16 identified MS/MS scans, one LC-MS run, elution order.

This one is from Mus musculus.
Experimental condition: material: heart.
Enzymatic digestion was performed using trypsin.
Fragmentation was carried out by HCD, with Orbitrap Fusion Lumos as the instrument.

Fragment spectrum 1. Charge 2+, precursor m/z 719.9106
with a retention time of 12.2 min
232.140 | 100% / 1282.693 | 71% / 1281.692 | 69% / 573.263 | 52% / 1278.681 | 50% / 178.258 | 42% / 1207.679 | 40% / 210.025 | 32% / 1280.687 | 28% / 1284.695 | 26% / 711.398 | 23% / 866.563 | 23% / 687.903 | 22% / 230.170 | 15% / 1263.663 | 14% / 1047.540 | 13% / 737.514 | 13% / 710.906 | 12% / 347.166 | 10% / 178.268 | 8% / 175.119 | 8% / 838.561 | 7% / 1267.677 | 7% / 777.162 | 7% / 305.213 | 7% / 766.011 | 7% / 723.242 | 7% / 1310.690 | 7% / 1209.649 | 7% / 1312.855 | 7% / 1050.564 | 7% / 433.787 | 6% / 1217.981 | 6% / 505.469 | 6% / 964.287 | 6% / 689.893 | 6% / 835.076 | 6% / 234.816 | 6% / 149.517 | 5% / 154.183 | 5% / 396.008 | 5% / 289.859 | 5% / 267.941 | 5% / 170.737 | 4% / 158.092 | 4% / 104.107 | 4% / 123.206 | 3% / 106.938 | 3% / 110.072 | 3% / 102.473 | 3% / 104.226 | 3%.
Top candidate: (+304.21)-K(+304.21)EPEDGR
P(correct): 95%
Calculated mass: 1437.8073 Da
Bonds covered: 5 of 6
What each peak is: y1-NH3 (158.092), y1 (175.119), y2 (232.140), cleaved tag (305.213), y3 (347.166), y5 (573.263), precursor-H2O²⁺ (710.906), precursor-NH3²⁺ (711.398), b1 (737.514), a2 (838.561), b2 (866.563), b5 (1207.679)

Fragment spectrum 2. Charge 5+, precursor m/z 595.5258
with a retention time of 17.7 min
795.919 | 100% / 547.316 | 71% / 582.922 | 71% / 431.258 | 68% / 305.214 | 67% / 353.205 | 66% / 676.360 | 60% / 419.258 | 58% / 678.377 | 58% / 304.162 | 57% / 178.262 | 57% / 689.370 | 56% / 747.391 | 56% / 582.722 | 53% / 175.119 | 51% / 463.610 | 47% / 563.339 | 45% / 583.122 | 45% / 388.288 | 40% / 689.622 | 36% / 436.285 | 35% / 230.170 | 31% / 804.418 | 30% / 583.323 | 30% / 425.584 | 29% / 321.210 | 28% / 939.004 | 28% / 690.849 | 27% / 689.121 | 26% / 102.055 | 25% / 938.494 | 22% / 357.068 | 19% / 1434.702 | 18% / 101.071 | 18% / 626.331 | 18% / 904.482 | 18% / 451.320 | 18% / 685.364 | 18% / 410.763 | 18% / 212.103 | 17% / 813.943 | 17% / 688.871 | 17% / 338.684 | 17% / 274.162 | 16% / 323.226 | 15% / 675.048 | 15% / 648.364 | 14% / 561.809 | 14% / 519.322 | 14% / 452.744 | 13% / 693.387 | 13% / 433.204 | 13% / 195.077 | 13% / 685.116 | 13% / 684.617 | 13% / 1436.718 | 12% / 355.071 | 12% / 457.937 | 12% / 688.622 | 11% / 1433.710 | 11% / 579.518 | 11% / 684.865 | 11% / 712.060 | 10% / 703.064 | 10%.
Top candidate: (+304.21)-NQEQM(+15.99)K(+304.21)PLEEK(+304.21)QEEER
P(correct): 90%
Calculated mass: 2972.5695 Da
Bonds covered: 13 of 15
What each peak is: immonium Q (101.071), immonium E (102.055), y1 (175.119), y2 (304.162), cleaved tag (305.214), b1 (419.258), y3 (433.204), a2 (519.322), b2 (547.316), y6²⁺ (561.809), precursor-CH4SO⁵⁺ (582.722), precursor-CH4SO⁵⁺ M+1 (582.922), precursor-CH4SO⁵⁺ M+2 (583.122), precursor-CH4SO⁵⁺ M+3 (583.323), y7²⁺ (626.331), a3 (648.364), y11³⁺ (675.048), b3 (676.360), y8²⁺ (690.849), y9²⁺ (747.391), y10²⁺ (795.919), b4 (804.418)

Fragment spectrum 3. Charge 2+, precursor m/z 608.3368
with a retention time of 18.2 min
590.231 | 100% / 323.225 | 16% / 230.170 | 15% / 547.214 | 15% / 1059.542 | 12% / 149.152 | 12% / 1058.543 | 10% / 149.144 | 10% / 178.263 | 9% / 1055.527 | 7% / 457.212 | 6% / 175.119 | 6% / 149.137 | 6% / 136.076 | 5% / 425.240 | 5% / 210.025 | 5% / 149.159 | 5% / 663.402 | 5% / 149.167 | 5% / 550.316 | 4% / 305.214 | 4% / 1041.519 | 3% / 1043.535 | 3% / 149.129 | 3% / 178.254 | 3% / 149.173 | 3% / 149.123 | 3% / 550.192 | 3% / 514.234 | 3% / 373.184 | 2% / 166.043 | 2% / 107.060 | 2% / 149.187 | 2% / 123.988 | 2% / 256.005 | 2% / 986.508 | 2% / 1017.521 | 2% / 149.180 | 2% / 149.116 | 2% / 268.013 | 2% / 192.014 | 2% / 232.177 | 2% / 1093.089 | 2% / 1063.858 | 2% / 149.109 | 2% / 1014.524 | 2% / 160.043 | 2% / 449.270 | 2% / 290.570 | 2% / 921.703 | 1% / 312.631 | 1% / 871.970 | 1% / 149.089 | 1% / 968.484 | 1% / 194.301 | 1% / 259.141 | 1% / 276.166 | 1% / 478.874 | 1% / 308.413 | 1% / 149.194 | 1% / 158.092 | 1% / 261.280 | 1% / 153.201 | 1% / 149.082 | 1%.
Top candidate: (+304.21)-GSTIYNTR
P(correct): 90%
Calculated mass: 1214.6580 Da
Bonds covered: 5 of 7
What each peak is: immonium Y (136.076), y1-NH3 (158.092), y1 (175.119), y2-NH3 (259.141), y2 (276.166), cleaved tag (305.214), y3-NH3 (373.184), b2 (449.270), b3 (550.316), b4 (663.402)

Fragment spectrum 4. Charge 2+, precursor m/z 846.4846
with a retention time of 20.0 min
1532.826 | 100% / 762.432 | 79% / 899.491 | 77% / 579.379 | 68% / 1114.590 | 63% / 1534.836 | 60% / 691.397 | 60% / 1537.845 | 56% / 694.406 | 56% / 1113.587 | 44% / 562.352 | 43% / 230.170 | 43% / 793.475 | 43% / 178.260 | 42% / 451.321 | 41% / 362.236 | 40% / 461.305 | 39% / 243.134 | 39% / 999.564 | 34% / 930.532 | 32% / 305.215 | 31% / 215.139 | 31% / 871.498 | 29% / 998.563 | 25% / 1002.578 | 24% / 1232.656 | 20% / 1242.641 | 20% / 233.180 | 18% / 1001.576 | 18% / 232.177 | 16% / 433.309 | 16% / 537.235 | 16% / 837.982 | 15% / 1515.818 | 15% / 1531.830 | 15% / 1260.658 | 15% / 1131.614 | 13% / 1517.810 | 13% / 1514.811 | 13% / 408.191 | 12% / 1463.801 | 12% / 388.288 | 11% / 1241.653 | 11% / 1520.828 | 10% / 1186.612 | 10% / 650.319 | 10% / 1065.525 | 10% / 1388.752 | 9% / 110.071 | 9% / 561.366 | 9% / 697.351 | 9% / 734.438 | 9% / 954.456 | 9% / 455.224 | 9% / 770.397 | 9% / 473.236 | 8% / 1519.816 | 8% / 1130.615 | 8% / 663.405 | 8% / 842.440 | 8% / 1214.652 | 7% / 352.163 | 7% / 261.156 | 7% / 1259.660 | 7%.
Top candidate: (+304.21)-GVTEAHVDQK(+304.21)
P(correct): 99%
Calculated mass: 1690.9499 Da
Bonds covered: 9 of 9
What each peak is: immonium H (110.071), cleaved tag (305.215), internal-HVD (352.163), b1 (362.236), a2 (433.309), y1 (451.321), b2 (461.305), y2-H2O (561.366), b3 (562.352), y2 (579.379), a4 (663.405), b4 (691.397), y3 (694.406), a5 (734.438), b5 (762.432), y4 (793.475), a6 (871.498), b6 (899.491), y5 (930.532), b7 (998.563), y6 (1001.576), b8 (1113.587), y7 (1130.615), b9 (1241.653)

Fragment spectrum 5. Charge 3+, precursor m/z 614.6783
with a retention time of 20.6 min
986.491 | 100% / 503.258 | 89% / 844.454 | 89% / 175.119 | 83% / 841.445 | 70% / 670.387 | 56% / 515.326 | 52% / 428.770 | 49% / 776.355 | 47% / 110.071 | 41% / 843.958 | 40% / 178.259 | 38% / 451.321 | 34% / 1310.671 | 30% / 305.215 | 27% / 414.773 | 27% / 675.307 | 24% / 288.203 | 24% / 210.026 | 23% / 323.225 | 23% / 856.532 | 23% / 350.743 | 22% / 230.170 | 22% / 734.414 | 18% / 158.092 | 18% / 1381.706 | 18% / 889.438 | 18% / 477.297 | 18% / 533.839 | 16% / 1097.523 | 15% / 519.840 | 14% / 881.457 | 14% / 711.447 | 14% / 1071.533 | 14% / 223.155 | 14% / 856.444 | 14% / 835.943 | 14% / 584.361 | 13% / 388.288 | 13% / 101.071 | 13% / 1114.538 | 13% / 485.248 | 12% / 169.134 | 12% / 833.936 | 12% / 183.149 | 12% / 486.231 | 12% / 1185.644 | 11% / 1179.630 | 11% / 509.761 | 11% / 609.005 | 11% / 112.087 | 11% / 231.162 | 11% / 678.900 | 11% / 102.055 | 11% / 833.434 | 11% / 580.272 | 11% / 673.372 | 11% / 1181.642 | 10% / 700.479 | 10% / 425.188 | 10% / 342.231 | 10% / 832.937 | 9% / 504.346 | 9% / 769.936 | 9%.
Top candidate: (+304.21)-RAPVQPLTGDQAER
P(correct): 99%
Calculated mass: 1841.0080 Da
Bonds covered: 10 of 13
What each peak is: immonium Q (101.071), immonium E (102.055), immonium R-NH3 (112.087), y1-NH3 (158.092), y1 (175.119), b1²⁺ (231.162), cleaved tag (305.215), b5²⁺ (428.770), b6²⁺ (477.297), y4-H2O (485.248), y4-NH3 (486.231), y4 (503.258), b2-NH3 (515.326), b7²⁺ (533.839), b8²⁺ (584.361), precursor-NH3³⁺ (609.005), b10²⁺ (670.387), y6 (675.307), b4-NH3 (711.447), b11²⁺ (734.414), b12²⁺ (769.936), y7 (776.355), b5 (856.532), y8 (889.438), y9 (986.491), y10-NH3 (1097.523), y12 (1310.671), y13 (1381.706)

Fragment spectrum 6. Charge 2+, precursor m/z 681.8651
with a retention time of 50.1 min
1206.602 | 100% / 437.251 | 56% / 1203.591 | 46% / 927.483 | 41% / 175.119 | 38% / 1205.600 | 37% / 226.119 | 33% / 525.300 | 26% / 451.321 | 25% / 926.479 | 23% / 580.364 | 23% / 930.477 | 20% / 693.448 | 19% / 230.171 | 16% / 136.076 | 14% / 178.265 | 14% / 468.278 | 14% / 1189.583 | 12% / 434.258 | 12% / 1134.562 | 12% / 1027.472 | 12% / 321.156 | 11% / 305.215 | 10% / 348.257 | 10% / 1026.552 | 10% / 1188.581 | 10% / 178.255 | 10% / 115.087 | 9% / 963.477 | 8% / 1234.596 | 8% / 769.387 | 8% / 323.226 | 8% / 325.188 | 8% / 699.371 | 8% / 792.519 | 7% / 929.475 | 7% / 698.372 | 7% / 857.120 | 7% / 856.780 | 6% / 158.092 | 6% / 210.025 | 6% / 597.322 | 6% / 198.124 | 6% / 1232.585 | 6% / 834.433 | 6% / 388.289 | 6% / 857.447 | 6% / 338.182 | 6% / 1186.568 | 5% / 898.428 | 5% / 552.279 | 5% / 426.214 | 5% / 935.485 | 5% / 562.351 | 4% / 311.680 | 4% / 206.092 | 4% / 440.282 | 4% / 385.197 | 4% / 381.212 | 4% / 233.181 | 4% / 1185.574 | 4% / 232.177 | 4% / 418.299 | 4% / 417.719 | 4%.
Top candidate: (+304.21)-EYTLDVYR
P(correct): 99%
Calculated mass: 1361.7152 Da
Bonds covered: 7 of 7
What each peak is: immonium Y (136.076), y1-NH3 (158.092), y1 (175.119), cleaved tag (305.215), y2-NH3 (321.156), y2 (338.182), b1 (434.258), y3 (437.251), y4 (552.279), b2 (597.322), b3 (698.372), b5 (926.479), y7 (929.475)

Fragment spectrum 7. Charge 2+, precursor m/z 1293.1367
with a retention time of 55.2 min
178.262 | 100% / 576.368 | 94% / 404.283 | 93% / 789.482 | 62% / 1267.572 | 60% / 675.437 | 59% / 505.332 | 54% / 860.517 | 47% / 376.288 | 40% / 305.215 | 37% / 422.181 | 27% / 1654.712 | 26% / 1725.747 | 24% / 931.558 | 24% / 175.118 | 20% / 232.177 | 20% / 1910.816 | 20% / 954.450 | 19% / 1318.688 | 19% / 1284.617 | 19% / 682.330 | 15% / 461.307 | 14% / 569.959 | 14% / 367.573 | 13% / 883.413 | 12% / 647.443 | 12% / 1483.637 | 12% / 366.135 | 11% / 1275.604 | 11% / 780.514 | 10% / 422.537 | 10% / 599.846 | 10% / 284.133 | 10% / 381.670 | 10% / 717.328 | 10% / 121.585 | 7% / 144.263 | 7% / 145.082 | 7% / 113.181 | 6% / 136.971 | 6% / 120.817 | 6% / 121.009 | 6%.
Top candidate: (+304.21)-VTAVNAAGNSEPSEASNFISC(+57.02)R
P(correct): 99%
Calculated mass: 2584.2512 Da
Bonds covered: 14 of 21
What each peak is: y1 (175.118), cleaved tag (305.215), a1 (376.288), b1 (404.283), y3 (422.181), b2 (505.332), b3 (576.368), a4 (647.443), b4 (675.437), y5 (682.330), b5 (789.482), b6 (860.517), y7 (883.413), b7 (931.558), y8 (954.450), y11 (1267.572), precursor-NH3²⁺ (1284.617), b11 (1318.688), y13 (1483.637), y15 (1654.712), y16 (1725.747), y18 (1910.816)

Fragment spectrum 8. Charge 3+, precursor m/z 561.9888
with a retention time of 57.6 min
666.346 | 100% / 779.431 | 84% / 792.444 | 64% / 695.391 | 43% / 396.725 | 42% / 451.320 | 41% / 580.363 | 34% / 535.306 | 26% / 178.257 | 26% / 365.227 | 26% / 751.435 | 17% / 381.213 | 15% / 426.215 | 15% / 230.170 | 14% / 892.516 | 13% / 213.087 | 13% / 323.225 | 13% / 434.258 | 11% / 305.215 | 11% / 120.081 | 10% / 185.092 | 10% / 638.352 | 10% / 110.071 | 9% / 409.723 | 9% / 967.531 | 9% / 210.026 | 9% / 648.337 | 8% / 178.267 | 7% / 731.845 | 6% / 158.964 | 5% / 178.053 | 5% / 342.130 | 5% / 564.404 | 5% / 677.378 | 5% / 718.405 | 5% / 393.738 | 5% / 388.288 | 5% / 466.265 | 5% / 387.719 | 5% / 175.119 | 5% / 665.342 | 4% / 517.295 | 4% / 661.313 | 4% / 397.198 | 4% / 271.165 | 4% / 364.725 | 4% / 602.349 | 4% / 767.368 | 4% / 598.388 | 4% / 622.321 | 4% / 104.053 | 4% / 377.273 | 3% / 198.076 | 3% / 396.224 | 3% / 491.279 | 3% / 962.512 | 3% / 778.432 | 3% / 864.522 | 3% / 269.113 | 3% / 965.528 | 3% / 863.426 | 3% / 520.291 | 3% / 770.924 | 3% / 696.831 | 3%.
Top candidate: (+304.21)-ETMIIPDEK(+304.21)
P(correct): 99%
Calculated mass: 1682.9410 Da
Bonds covered: 8 of 8
What each peak is: immonium M (104.053), internal-PD-CO (185.092), internal-PD (213.087), cleaved tag (305.215), internal-PDE (342.130), y4-H2O²⁺ (387.719), y4²⁺ (396.725), b1 (434.258), y1 (451.320), b2-H2O (517.295), b2 (535.306), y2 (580.363), a3 (638.352), b3-H2O (648.337), b3 (666.346), y3-H2O (677.378), y3 (695.391), a4 (751.435), b4 (779.431), y4 (792.444), a5 (864.522), b5 (892.516)

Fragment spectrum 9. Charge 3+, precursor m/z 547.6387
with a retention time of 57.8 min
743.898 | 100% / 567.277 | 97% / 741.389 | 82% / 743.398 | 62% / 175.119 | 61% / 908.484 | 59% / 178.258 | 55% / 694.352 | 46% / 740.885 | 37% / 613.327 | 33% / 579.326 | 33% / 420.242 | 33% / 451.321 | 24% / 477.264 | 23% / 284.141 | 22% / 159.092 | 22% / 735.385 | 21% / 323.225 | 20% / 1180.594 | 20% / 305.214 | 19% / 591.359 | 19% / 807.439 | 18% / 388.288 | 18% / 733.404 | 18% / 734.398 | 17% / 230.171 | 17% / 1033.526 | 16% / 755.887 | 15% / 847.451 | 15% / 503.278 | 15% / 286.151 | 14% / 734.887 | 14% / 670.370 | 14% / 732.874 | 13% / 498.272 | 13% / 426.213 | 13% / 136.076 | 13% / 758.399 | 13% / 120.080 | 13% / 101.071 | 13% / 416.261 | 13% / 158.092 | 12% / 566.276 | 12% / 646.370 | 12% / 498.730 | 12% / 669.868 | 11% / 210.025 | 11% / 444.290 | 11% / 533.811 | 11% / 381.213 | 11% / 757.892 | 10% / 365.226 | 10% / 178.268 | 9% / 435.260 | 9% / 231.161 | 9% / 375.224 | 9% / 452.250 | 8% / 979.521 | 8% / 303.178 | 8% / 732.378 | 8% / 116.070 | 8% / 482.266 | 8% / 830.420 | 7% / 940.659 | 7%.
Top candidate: (+304.21)-RFWNSVMIQR
P(correct): 99%
Calculated mass: 1639.8942 Da
Bonds covered: 8 of 9
What each peak is: immonium Q (101.071), immonium F (120.080), y1-NH3 (158.092), immonium W (159.092), y1 (175.119), b1²⁺ (231.161), y2-NH3 (286.151), y2 (303.178), cleaved tag (305.214), y3 (416.261), b5²⁺ (498.272), b2-NH3 (591.359), b7²⁺ (613.327), y5 (646.370), b8²⁺ (669.868), b8²⁺ M+1 (670.370), y6 (733.404), y7-NH3 (830.420), y7 (847.451), y8 (1033.526), y9 (1180.594)

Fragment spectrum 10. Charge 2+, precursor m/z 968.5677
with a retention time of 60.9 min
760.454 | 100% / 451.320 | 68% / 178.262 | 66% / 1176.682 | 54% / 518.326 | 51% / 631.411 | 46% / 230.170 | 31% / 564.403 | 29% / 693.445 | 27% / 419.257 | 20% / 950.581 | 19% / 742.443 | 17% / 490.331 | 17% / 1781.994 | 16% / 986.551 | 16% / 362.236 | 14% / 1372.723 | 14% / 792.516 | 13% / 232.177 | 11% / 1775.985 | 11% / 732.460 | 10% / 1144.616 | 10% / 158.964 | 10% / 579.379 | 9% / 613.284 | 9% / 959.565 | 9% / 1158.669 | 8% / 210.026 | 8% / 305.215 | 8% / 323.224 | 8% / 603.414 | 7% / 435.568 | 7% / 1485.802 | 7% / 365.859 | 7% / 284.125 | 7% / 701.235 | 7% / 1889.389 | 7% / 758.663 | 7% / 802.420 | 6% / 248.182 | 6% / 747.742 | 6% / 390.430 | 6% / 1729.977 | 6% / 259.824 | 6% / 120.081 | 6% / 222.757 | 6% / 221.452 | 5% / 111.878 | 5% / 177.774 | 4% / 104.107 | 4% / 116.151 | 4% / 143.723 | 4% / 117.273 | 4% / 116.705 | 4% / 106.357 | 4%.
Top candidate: (+304.21)-GGVLEPEGTVEIK(+304.21)
P(correct): 99%
Calculated mass: 1935.1174 Da
Bonds covered: 10 of 12
What each peak is: internal-PEG (284.125), cleaved tag (305.215), b1 (362.236), b2 (419.257), y1 (451.320), a3 (490.331), b3 (518.326), y2 (564.403), a4 (603.414), internal-PEGTVE (613.284), b4 (631.411), y3 (693.445), a5 (732.460), b5-H2O (742.443), b5 (760.454), y4 (792.516), y6 (950.581), precursor-H2O²⁺ (959.565), b7 (986.551), b9 (1144.616), y8-H2O (1158.669), y8 (1176.682), b11 (1372.723), b12 (1485.802)

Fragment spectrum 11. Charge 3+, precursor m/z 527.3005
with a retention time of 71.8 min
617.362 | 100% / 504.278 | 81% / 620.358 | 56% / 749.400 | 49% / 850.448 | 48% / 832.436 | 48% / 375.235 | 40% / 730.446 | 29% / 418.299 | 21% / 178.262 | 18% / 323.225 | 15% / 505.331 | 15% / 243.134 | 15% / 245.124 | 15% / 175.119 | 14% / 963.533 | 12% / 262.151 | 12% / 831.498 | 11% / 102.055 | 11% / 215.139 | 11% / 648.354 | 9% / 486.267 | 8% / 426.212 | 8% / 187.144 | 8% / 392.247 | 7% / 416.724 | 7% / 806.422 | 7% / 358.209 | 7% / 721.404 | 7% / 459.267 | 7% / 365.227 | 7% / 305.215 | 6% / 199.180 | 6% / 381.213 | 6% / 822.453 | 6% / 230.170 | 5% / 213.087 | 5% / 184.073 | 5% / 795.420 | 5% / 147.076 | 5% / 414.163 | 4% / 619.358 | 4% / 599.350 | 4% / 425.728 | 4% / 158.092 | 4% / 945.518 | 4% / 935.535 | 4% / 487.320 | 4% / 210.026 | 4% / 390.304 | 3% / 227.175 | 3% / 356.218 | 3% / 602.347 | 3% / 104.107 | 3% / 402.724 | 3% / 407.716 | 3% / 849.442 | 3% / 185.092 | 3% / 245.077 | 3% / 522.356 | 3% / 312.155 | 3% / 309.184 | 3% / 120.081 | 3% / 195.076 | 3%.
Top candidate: (+304.21)-LSDETLLEISR
P(correct): 99%
Calculated mass: 1578.8789 Da
Bonds covered: 10 of 10
What each peak is: immonium E (102.055), y1-NH3 (158.092), y1 (175.119), internal-TL-CO (187.144), internal-LL-CO (199.180), internal-TL (215.139), internal-LL (227.175), internal-LE (243.134), internal-DE (245.077), y2-NH3 (245.124), y2 (262.151), cleaved tag (305.215), y5²⁺ (309.184), internal-LLE (356.218), y3-NH3 (358.209), y3 (375.235), a1 (390.304), b1 (418.299), y4-H2O (486.267), b2-H2O (487.320), y4 (504.278), b2 (505.331), y5-H2O (599.350), b3-H2O (602.347), y5 (617.362), b3 (620.358), a4 (721.404), y6 (730.446), b4 (749.400), a5 (822.453), y7 (831.498), b5-H2O (832.436), b5 (850.448), a6 (935.535), b6-H2O (945.518), b6 (963.533)

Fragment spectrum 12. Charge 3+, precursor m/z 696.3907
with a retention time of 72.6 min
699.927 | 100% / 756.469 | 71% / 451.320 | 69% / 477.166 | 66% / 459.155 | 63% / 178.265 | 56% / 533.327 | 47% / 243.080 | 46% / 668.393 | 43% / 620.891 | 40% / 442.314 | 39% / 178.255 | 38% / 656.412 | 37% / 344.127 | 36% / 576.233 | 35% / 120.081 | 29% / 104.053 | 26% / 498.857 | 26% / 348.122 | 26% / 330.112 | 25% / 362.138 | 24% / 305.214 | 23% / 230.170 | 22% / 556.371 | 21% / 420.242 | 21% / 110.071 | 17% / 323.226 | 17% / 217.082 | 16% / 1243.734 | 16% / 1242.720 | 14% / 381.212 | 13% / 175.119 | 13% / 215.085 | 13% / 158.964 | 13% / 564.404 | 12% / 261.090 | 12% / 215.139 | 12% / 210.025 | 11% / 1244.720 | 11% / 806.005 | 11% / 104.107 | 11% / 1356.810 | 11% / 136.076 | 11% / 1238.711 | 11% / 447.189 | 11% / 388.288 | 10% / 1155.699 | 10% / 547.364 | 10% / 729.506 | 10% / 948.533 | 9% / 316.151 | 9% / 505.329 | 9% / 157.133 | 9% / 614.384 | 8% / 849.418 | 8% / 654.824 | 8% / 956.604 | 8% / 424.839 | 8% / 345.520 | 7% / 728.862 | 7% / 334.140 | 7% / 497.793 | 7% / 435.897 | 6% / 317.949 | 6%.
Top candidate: (+42.01)-SMTDVLSAEDIK(+304.21)K(+304.21)
P(correct): 99%
Calculated mass: 2086.1477 Da
Bonds covered: 11 of 12
What each peak is: immonium M (104.053), internal-TD (217.082), b2-H2O (243.080), b2 (261.090), cleaved tag (305.214), internal-TDV (316.151), internal-MTD-H2O (330.112), a3 (334.140), b3-H2O (344.127), internal-MTD (348.122), b3 (362.138), y2²⁺ (442.314), internal-MTDV (447.189), y1 (451.320), b4-H2O (459.155), b4 (477.166), y3²⁺ (498.857), y4-H2O²⁺ (547.364), y4²⁺ (556.371), b5 (576.233), y5²⁺ (620.891), y6²⁺ (656.412), y7²⁺ (699.927), y8²⁺ (756.469), y9²⁺ (806.005)

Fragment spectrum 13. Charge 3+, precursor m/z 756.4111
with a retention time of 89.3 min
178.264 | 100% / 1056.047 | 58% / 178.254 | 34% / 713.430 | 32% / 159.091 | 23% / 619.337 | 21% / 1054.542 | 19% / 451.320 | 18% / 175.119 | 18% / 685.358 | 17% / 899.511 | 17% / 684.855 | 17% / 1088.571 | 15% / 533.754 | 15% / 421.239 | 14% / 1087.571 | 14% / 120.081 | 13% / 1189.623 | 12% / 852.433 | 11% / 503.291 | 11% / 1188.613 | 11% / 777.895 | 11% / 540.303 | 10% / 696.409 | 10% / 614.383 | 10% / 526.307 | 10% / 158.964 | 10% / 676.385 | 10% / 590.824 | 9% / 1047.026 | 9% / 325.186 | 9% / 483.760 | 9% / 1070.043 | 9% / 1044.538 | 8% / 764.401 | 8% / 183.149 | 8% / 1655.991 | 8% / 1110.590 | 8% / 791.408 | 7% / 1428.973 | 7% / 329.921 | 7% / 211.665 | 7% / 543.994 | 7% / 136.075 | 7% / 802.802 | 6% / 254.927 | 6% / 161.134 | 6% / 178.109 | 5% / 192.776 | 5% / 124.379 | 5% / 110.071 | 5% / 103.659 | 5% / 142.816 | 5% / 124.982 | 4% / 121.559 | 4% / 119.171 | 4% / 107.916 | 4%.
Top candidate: (+304.21)-RFTC(+57.02)PLTGMWPINTLR
P(correct): 99%
Calculated mass: 2266.2039 Da
Bonds covered: 8 of 15
What each peak is: immonium F (120.081), immonium W (159.091), y1 (175.119), internal-PIN (325.186), b5²⁺ (483.760), y4 (503.291), b6²⁺ (540.303), b7²⁺ (590.824), b8²⁺ (619.337), b9²⁺ (684.855), b9²⁺ M+1 (685.358), y6-NH3 (696.409), y6 (713.430), b10²⁺ (777.895), b4-NH3 (852.433), y7 (899.511), y9 (1087.571), y9 M+1 (1088.571), y10 (1188.613), y10 M+1 (1189.623)

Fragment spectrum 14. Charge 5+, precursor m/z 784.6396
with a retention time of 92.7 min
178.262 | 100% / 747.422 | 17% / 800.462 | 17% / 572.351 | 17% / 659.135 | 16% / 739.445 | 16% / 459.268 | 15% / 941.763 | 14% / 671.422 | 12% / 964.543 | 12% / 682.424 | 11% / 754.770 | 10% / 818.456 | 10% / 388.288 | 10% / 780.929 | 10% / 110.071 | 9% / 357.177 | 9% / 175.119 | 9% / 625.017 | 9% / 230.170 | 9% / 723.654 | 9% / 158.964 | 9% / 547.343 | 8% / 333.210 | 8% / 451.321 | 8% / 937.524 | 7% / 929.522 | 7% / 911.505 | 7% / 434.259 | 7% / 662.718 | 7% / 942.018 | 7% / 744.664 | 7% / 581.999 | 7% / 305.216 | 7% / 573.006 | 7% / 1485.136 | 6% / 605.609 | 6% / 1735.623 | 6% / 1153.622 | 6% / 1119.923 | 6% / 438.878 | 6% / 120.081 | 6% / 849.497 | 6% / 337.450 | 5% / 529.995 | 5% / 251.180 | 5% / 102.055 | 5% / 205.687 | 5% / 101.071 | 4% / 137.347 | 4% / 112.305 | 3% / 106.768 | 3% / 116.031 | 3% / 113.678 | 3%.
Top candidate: (+304.21)-EIAEAIK(+304.21)NHEELK(+304.21)VDEETQEVLGNLR
P(correct): 99%
Calculated mass: 3918.1520 Da
Bonds covered: 14 of 25
What each peak is: immonium Q (101.071), immonium E (102.055), immonium H (110.071), y1 (175.119), cleaved tag (305.216), internal-QEV (357.177), b1 (434.259), y4 (459.268), b2 (547.343), y5 (572.351), b10³⁺ (581.999), b11³⁺ (625.017), b12³⁺ (662.718), y6 (671.422), b7²⁺ (682.424), b8²⁺ (739.445), b4 (747.422), y7 (800.462), b5 (818.456), y8-NH3 (911.505)

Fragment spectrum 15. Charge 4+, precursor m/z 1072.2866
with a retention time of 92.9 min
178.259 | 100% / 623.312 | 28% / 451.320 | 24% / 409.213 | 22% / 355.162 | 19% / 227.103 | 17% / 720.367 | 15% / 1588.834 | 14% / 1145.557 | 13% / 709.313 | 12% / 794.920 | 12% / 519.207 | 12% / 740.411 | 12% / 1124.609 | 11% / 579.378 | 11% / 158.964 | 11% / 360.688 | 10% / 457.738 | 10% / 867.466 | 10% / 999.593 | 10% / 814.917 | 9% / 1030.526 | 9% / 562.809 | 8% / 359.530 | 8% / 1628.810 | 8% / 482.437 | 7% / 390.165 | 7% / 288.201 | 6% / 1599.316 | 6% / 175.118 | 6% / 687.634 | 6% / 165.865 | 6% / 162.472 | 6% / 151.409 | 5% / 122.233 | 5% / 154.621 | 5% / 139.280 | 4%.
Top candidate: (+304.21)-TC(+57.02)GPPPPIDNGDITSLSLPEYEPLSSVDYQC(+57.02)QK(+304.21)
P(correct): 90%
Calculated mass: 4285.1056 Da
Bonds covered: 9 of 32
What each peak is: internal-PEY (390.165), y1 (451.320), internal-PEYE (519.207), y2 (579.378), b3 (623.312), b4 (720.367), y11²⁺ (814.917), y4 (867.466), y5 (1030.526), b8 (1124.609), y6 (1145.557)

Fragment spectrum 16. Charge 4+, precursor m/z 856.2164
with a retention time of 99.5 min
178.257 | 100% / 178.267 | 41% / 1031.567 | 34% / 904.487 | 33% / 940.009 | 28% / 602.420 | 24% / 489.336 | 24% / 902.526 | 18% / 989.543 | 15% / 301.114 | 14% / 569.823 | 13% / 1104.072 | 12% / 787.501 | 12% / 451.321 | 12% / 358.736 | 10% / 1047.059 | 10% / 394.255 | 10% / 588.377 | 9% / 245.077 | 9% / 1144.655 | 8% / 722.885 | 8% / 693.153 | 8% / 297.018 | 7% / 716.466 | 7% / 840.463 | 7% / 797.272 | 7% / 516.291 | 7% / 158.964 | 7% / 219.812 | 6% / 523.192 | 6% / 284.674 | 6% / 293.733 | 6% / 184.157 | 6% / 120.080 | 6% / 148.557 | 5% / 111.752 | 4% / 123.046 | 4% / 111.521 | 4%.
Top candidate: (+304.21)-ALINADELANDVAGAEALLDRHQEHK(+304.21)
P(correct): 99%
Calculated mass: 3420.8247 Da
Bonds covered: 16 of 25
What each peak is: internal-DE (245.077), internal-NAD (301.114), y1 (451.321), b2 (489.336), y6²⁺ (569.823), y2 (588.377), b3 (602.420), b4 (716.466), b5 (787.501), y11²⁺ (840.463), b6 (902.526), y13²⁺ (904.487), y14²⁺ (940.009), y15²⁺ (989.543), b7 (1031.567), y16²⁺ (1047.059), y17²⁺ (1104.072), b8 (1144.655)